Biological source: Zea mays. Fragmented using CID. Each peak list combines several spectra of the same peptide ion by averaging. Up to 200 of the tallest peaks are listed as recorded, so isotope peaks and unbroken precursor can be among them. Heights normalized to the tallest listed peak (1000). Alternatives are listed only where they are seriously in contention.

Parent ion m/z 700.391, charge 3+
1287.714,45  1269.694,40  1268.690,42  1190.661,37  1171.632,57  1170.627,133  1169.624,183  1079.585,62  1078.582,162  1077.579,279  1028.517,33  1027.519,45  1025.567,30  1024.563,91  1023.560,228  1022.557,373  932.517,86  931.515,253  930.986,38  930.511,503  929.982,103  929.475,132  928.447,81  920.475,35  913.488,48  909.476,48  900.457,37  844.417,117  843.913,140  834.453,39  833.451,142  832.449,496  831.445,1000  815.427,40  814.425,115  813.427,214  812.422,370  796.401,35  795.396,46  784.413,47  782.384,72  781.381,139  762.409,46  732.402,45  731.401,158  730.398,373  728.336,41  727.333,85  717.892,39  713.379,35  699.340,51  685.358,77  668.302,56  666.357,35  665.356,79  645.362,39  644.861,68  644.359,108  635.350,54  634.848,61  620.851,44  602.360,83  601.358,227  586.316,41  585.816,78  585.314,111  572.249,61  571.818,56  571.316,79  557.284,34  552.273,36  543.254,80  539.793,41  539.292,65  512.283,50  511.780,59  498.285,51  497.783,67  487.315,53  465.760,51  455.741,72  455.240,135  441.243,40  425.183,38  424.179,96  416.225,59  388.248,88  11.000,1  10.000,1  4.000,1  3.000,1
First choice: LKPYYFPLFVTENVLQK, probability 0.99
Molecular formula: C104H155N21O25; Intensity explained: 86%; Backbone bonds with an ion: 11 of 16; Order not fixed by the main ion series: L1-K2, P3-Y5, L15-K17
Peak assignments: 388.248 y3+, 416.225 y7++, 424.179 internal PYY, 425.183 internal PYY isotope, 455.240 b7++, 455.741 b7++ isotope, 465.760 y8++, 487.315 y4+, 511.780 b8++, 512.283 b8++ isotope, 539.292 y9++, 539.793 y9++ isotope, 552.273 internal KPYY, 585.314 b9++, 585.816 b9++ isotope, 586.316 b9++ 2nd isotope, 601.358 y5+, 602.360 y5+ isotope, 634.848 b10++, 635.350 b10++ isotope, 644.359 y11++, 644.861 y11++ isotope, 645.362 y11++ 2nd isotope, 665.356 b5+, 666.357 b5+ isotope, 668.302 internal PYYFP, 713.379 y6-NH3+, 717.892 y12++, 730.398 y6+, 731.401 y6+ isotope, 732.402 y6+ 2nd isotope, 781.381 internal PYYFPL, 782.384 internal PYYFPL isotope, 795.396 b6-NH3+, 796.401 b6-NH3+ isotope, 812.422 b6+, 813.427 b6+ isotope, 814.425 b6+ 2nd isotope, 815.427 b6+ 3rd isotope, 831.445 y7+, 832.449 y7+ isotope, 833.451 y7+ 2nd isotope, 834.453 y7+ 3rd isotope, 909.476 b7+, 913.488 y8-NH3+, 920.475 y15-H2O++, 929.475 y15++, 929.982 y15++ isotope, 930.511 y8+, 931.515 y8+ isotope, 932.517 y8+ 2nd isotope, 1022.557 b8+, 1023.560 b8+ isotope, 1024.563 b8+ 2nd isotope, 1025.567 b8+ 3rd isotope, 1077.579 y9+, 1078.582 y9+ isotope, 1079.585 y9+ 2nd isotope, 1169.624 b9+, 1170.627 b9+ isotope, 1171.632 b9+ 2nd isotope, 1190.661 y10+, 1268.690 b10+, 1269.694 b10+ isotope, 1287.714 y11+